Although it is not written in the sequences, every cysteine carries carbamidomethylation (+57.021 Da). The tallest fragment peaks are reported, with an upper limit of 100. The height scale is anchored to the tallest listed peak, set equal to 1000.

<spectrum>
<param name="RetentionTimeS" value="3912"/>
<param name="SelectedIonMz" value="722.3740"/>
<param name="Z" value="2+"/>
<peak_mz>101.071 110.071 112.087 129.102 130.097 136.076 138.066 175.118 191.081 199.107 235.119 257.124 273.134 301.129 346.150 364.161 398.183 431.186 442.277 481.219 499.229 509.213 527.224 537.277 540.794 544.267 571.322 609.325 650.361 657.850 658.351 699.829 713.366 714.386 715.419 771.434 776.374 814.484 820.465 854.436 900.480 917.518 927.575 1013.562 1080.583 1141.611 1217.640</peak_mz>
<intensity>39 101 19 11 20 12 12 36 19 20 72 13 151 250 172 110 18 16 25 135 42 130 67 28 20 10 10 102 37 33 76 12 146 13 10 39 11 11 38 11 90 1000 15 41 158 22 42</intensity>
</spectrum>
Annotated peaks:
101.071  imm. Q
110.071  imm. H
112.087  imm. R-NH3
136.076  imm. Y
175.118  y1
199.107  a2
235.119  internal-PH
273.134  internal-HY-CO
301.129  internal-HY
346.150  b3-H2O
364.161  b3
398.183  internal-PHY
499.229  a4
509.213  b4-H2O
527.224  b4
537.277  y4
540.794  y9(2+)
609.325  y10(2+)
650.361  y5
657.850  y11(2+)
713.366  parent-H2O(2+)
776.374  b7-H2O
820.465  y7
917.518  y8
1080.583  y9
1217.640  y10
ID: EPHYPGIIYAQR (0.99)
Mods: none | Calculated monoisotopic mass: 1442.7306 Da | Error: +1.9 ppm
Likely also present: SSQQLEISEPVAR (2+, m/z 722.38): b4 431.186, y4 442.277, b5 544.267, y5 571.322, y6 658.351, y7 771.434, y8 900.480, y9 1013.562

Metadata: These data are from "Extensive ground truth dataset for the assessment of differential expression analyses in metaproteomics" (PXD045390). Digestion protease: trypsin. The instrument in this experiment was Orbitrap Exploris 480; ions were fragmented by HCD.